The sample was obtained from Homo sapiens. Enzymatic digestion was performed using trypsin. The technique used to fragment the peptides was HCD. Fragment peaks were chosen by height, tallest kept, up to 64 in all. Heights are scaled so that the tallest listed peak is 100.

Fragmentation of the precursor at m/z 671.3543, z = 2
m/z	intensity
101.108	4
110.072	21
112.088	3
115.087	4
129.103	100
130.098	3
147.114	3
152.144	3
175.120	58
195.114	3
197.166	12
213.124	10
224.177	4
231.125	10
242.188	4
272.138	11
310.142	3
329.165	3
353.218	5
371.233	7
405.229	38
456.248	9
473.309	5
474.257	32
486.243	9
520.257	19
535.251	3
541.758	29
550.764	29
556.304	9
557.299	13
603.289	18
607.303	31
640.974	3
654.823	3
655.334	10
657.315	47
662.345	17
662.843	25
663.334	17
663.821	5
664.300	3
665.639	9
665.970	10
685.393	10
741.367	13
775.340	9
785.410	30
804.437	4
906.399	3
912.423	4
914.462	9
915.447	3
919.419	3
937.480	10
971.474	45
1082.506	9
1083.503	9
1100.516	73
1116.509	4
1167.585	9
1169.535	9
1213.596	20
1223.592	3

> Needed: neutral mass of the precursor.
1340.694 Da, the result of (m/z minus 1.00728) times 2.

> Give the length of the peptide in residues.
11 amino acid residues.

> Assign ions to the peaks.
- 175.12: y1 +R
- 405.23: y3 +MV
- 520.26: y4 +D
- 657.32: y5 +H
- 329.17: y5(2+)
- 785.41: y6 +K
- 914.46: y7 +E
- 971.47: y8 +G
- 486.24: y8(2+)
- 1100.52: y9 +E
- 550.76: y9(2+)
- 1213.60: y10 +I
- 607.30: y10(2+)
- 242.19: b2 +KI
- 371.23: b3 +E
- 557.30: b5 +GE
- 685.39: b6 +K
- 937.48: b8 +HD
- 1167.59: b10 +MV
- 1082.51: y9-18
- 1083.50: y9-17
- 541.76: y9-18(2+)
- 224.18: b2-18
- 353.22: b3-18
- 804.44: b7-18
- 101.11: a1
- 662.35: p-18(2+)
- 662.84: p-17(2+)
- 110.07: imm. H
- 112.09: imm. R-17

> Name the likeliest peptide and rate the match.
KIEGEKHDMVR
Estimated probability: 99%